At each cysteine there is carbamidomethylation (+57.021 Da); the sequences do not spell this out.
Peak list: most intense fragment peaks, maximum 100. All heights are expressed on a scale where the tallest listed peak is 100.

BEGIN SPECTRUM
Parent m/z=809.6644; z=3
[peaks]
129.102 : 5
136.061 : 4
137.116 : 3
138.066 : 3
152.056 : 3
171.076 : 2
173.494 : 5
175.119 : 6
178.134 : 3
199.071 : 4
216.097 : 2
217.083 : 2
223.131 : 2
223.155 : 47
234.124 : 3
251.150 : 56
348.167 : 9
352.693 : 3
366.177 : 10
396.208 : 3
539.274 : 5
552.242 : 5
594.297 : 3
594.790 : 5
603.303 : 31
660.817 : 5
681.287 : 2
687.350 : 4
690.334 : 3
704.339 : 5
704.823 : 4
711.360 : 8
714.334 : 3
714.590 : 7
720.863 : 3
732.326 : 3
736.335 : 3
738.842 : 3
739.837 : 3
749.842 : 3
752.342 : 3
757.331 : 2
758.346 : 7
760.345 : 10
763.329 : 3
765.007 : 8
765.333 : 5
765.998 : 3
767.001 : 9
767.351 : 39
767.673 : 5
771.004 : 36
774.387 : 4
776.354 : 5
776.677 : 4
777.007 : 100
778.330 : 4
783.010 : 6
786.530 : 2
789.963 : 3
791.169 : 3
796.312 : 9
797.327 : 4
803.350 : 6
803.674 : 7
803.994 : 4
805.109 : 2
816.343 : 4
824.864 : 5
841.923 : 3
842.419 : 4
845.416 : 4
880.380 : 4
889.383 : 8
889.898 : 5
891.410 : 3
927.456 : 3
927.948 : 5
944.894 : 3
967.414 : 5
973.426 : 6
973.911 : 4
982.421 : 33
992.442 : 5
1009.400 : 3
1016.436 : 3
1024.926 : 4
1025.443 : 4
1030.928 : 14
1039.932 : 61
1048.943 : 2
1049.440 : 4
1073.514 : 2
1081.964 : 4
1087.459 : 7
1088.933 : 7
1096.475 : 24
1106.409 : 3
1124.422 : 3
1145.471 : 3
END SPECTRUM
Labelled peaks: 175.119 (y1+) | 216.097 (int QS) | 223.131 (y4++) | 223.155 (a2+) | 251.150 (b2+) | 348.167 (b3-H2O+) | 352.693 (y7++) | 366.177 (b3+) | 396.208 (y8++) | 539.274 (y11++) | 552.242 (b5+) | 594.297 (y12-H2O++) | 594.790 (y12-NH3++) | 603.303 (y12++) | 660.817 (y13++) | 681.287 (b6+) | 687.350 (y7-NH3+) | 704.339 (y14++) | 738.842 (y15-H3PO4++) | 767.351 (y16-H3PO4++) | 774.387 (y8-NH3+) | 777.007 (parent-H3PO4+++) | 796.312 (b7+) | 797.327 (b7+ isotope) | 803.674 (parent-H2O+++) | 803.994 (parent-NH3+++) | 816.343 (y16++) | 824.864 (y17-H3PO4++) | 845.416 (y9-NH3+) | 889.383 (y18-H3PO4++) | 889.898 (y18-H3PO4++ isotope) | 982.421 (y20-H3PO4++) | 1009.400 (b10-H3PO4+) | 1039.932 (y21-H3PO4++) | 1088.933 (y21++) | 1096.475 (y22-H3PO4++) | 1124.422 (b11-H3PO4+) | 1145.471 (y22++)
Ranked matches:
* HLDGEEDGS[Phospho]SDQSQASGTTGGRR, 0.85
* HLDGEEDGSS[Phospho]DQSQASGTTGGRR, 0.15
Same sequence; the site is what is uncertain.
PTMs: phosphorylation on S9
Elemental formula: C89H144N33O45P
Explained intensity: 65%
Bonds covered: 14 of 22
Protein: Melanoma-associated antigen D2 (MAGED2, Q9UNF1)
Position in protein: 182-204
Order not fixed by the main ion series: G4-E5, G8-S9, S13-A15, G17-T19, G20-R22

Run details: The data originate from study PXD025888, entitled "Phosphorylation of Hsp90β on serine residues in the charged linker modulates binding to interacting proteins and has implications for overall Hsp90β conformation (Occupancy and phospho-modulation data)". The sample analysed here came from Homo sapiens. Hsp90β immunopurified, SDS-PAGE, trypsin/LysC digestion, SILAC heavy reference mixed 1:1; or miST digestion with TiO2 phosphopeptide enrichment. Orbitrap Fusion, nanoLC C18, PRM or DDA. Acquisition was done on Orbitrap Fusion.